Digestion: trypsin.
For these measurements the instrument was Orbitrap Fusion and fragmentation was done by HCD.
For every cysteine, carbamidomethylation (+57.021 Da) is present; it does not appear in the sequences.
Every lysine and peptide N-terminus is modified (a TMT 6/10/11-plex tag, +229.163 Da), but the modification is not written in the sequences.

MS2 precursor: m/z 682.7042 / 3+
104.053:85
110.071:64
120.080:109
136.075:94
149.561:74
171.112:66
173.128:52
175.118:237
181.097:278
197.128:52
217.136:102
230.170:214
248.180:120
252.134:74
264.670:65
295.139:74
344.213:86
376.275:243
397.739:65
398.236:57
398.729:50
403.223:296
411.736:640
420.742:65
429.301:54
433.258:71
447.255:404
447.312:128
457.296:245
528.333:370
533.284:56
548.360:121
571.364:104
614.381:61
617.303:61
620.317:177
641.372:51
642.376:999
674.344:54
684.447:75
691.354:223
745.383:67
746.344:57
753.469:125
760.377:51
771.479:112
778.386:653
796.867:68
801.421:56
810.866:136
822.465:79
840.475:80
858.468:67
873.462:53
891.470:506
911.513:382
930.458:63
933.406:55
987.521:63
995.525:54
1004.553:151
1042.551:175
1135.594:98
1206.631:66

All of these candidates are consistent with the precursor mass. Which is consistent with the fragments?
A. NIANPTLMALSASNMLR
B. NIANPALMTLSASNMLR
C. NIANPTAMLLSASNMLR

It's C: NIANPTAMLLSASNMLR. b and y ions with a match: 12 for A, 10 for B and 16 for C.

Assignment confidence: confident, 99%
Peak labels: 104.053: imm. M | 175.118: y1+ | 230.170: tag ion | 344.213: b1+ | 429.301: a2+ | 457.296: b2+ | 528.333: b3+ | 533.284: y4+ | 614.381: a4+ | 620.317: y5+ | 642.376: b4+ | 691.354: y6+ | 760.377: y7-H2O+ | 778.386: y7+ | 822.465: b6-H2O+ | 840.475: b6+ | 873.462: y8-H2O+ | 891.470: y8+ | 911.513: b7+ | 987.521: y9-NH3+ | 1004.553: y9+ | 1042.551: b8+ | 1135.594: y10+ | 1206.631: y11+